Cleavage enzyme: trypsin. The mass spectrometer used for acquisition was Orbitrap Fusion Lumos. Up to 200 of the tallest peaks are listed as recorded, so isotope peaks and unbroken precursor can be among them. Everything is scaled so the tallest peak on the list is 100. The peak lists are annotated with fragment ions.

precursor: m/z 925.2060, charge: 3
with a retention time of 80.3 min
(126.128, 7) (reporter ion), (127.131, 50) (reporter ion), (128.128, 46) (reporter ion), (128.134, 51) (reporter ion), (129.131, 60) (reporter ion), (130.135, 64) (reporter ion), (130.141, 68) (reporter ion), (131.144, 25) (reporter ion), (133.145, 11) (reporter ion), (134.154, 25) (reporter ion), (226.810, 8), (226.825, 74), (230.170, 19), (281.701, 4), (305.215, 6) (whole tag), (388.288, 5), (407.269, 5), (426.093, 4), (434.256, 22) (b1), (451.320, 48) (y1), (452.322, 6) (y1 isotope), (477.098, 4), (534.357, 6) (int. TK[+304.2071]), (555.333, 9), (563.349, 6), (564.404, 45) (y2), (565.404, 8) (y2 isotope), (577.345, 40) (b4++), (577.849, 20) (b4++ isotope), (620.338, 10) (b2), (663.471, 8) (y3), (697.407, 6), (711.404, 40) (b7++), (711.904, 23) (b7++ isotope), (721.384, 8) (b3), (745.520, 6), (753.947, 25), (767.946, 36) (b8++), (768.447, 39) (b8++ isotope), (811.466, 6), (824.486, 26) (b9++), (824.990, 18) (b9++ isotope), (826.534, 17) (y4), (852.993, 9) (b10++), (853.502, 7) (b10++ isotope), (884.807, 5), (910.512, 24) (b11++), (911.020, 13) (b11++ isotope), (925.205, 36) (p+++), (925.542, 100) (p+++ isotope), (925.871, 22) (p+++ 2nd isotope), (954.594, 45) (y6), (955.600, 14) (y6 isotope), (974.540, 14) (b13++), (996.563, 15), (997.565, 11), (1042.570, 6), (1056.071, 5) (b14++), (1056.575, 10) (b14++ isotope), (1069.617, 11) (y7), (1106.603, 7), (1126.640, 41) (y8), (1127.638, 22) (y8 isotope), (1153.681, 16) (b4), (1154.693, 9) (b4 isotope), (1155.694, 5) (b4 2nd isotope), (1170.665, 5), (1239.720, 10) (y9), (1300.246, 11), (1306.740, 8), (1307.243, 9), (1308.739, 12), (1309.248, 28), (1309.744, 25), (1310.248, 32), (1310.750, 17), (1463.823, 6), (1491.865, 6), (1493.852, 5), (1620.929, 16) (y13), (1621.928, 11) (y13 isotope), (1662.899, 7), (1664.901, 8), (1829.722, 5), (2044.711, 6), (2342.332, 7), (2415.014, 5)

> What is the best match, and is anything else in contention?
- [+304.2071]-EWTK[+304.2071]PGNLIGN[+0.9840]GAYVLK[+304.2071] [99%]

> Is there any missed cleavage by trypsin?
None present.

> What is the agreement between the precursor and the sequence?
The expected m/z is 925.2071, making the error -1.2 ppm.